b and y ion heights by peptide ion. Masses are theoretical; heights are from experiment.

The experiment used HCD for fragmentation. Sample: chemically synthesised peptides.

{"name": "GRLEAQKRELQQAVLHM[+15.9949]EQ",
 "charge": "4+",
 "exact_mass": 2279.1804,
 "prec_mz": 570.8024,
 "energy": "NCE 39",
 "mz_values": [929.524, 860.995, 843.403, 804.452, 783.447, 772.366, 754.918, 719.400, 673.297, 655.370, 620.018, 591.341, 560.213, 536.637, 534.799, 527.294, 503.615, 479.936, 470.278, 456.257, 437.249, 423.154, 394.563, 356.868, 328.180, 327.214, 264.150, 228.632, 214.130, 147.076],
 "intensity_values": [3, 29, 5, 29, 7, 8, 25, 35, 9, 100, 4, 30, 19, 4, 31, 32, 12, 11, 12, 58, 26, 8, 8, 5, 2, 10, 7, 4, 14, 24],
 "label": ["b16^2", "b15^2", "y7", "b14^2", "b7", "y6", "b13^2", "b12^2", "y5", "b11^2", "b16^3", "b10^2", "y4", "b14^3", "b9^2", "b5", "b13^3", "b12^3", "b8^2", "b4", "b11^3", "y3", "b10^3", "b9^3", "b6^2", "b3", "b5^2", "b4^2", "b2", "y1"]}

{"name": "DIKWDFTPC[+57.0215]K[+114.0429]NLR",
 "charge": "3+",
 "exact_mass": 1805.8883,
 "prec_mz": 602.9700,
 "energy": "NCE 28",
 "mz_values": [1002.515, 906.436, 901.467, 805.388, 804.414, 789.896, 725.848, 658.320, 644.384, 575.295, 543.293, 501.761, 453.721, 451.237, 402.246, 288.203, 229.118, 175.119],
 "intensity_values": [4, 13, 72, 23, 13, 19, 7, 14, 10, 5, 2, 8, 7, 100, 5, 2, 4, 7],
 "label": ["y7", "b7", "y6", "b6", "y5", "y11^2", "y10^2", "b5", "y4", "y8^2", "b4", "y7^2", "b7^2", "y6^2", "y3", "y2", "b2", "y1"]}

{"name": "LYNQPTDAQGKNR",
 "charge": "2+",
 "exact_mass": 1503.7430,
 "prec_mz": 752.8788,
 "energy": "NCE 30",
 "mz_values": [1228.603, 1114.560, 986.501, 889.449, 832.384, 788.401, 696.337, 673.374, 614.805, 602.337, 557.784, 519.256, 493.754, 474.278, 417.257, 391.198, 289.162, 277.155, 175.119],
 "intensity_values": [10, 6, 100, 6, 2, 4, 9, 14, 18, 4, 2, 10, 16, 5, 1, 12, 5, 16, 2],
 "label": ["y11", "y10", "y9", "y8", "b7", "y7", "y12^2", "y6", "y11^2", "y5", "y10^2", "b4", "y9^2", "y4", "y3", "b3", "y2", "b2", "y1"]}